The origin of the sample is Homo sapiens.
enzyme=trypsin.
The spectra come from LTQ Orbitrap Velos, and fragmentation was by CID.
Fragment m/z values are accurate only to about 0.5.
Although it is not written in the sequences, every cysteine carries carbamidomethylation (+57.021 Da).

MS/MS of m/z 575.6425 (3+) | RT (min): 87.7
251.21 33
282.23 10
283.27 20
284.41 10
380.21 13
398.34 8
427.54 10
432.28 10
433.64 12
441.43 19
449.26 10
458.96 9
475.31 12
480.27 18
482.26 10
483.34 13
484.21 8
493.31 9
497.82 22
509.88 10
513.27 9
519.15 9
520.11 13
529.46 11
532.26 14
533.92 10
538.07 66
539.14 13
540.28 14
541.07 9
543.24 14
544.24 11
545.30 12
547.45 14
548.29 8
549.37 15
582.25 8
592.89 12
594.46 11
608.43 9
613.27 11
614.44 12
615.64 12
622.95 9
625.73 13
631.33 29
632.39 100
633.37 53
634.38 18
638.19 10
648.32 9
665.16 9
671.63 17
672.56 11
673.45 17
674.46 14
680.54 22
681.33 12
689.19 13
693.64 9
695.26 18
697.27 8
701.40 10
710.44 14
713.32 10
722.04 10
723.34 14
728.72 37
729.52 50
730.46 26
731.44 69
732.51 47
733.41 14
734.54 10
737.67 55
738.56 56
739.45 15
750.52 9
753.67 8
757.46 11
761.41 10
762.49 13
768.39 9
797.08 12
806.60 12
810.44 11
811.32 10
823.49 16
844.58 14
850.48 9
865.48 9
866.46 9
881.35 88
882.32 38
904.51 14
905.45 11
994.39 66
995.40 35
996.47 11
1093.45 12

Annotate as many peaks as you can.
{"251.21": "b2", "283.27": "y2", "380.21": "b3", "398.34": "y3", "441.43": "b7^2", "497.82": "b8^2", "538.07": "y13^3", "547.45": "b9^2", "632.39": "y5", "633.37": "y5 iso1", "673.45": "y11^2", "695.26": "b5", "722.04": "b12^2", "731.44": "y6", "737.67": "y12^2", "806.60": "y13^2", "844.58": "y7", "881.35": "b7", "882.32": "b7 iso1", "994.39": "b8", "995.40": "b8 iso1", "1093.45": "b9"}

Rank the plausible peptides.
1) LHEWEDALVAYDK(+4.03)K(+4.03), confident

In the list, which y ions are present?
y2, y3, y5, y6, y7, y11, y12 and y13.

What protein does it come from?
Serine/threonine-protein kinase mTOR (MTOR, P42345), residues 1453 to 1466.

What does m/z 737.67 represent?
The ion at m/z 737.67 is y12^2, corresponding to the last 12 residues (EWEDALVAYDKK), charge 2+.

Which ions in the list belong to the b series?
b2, b3, b5, b7, b8, b9 and b12.